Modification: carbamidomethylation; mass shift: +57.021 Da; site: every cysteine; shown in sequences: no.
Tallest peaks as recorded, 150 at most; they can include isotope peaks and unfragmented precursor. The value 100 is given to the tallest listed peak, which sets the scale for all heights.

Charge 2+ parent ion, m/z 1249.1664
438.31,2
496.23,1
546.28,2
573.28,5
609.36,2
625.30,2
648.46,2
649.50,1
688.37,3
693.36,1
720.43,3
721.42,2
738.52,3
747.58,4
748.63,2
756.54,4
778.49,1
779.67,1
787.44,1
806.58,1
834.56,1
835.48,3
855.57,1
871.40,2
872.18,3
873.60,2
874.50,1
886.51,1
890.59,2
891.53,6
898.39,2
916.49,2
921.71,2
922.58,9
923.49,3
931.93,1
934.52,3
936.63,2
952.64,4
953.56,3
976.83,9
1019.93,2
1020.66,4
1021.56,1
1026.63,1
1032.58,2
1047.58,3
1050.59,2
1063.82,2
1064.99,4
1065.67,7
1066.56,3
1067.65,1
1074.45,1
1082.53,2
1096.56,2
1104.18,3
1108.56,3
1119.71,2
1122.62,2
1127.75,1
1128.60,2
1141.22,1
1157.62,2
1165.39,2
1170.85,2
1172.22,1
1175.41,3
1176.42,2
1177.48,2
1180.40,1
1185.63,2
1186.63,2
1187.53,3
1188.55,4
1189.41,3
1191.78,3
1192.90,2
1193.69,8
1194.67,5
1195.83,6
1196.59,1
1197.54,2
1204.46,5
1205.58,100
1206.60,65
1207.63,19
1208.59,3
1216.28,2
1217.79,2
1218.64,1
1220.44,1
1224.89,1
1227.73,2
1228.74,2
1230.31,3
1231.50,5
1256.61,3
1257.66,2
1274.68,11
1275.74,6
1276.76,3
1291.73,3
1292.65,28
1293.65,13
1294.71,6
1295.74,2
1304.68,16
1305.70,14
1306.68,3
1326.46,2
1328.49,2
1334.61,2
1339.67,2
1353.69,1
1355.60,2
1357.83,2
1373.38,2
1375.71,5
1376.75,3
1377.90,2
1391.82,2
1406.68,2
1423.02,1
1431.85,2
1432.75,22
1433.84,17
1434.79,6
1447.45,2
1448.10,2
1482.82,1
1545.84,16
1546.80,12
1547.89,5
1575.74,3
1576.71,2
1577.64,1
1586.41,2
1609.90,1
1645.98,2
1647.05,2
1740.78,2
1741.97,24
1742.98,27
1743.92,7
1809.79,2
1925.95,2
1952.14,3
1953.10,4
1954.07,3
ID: LQ[+0.9840]ESSPLPVLGAVPWSFDLIATR, 65%; anything else, 35%
Fragment ions: 573.28 -> y5; 688.37 -> y6; 922.58 -> y8; 923.49 -> y8 13C; 934.52 -> b9-H2O; 952.64 -> b9; 953.56 -> b9 13C; 976.83 -> y18²⁺; 1047.58 -> b10-H2O; 1065.67 -> b10; 1066.56 -> b10 13C; 1108.56 -> y9; 1122.62 -> b11; 1187.53 -> y10-H2O; 1188.55 -> y10-NH3; 1189.41 -> y10-NH3 13C; 1193.69 -> b12; 1194.67 -> b12 13C; 1205.58 -> y10; 1206.60 -> y10 13C; 1274.68 -> b13-H2O; 1292.65 -> b13; 1293.65 -> b13 13C; 1304.68 -> y11; 1305.70 -> y11 13C; 1375.71 -> y12; 1376.75 -> y12 13C; 1432.75 -> y13; 1433.84 -> y13 13C; 1545.84 -> y14; 1546.80 -> y14 13C; 1575.74 -> b15; 1576.71 -> b15 13C; 1741.97 -> y16; 1742.98 -> y16 13C; 1952.14 -> y18; 1953.10 -> y18 13C

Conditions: Cleaved with trypsin. For these measurements the instrument was LTQ Orbitrap Velos. Fragments were measured at unit resolution, so match them within 0.5 m/z.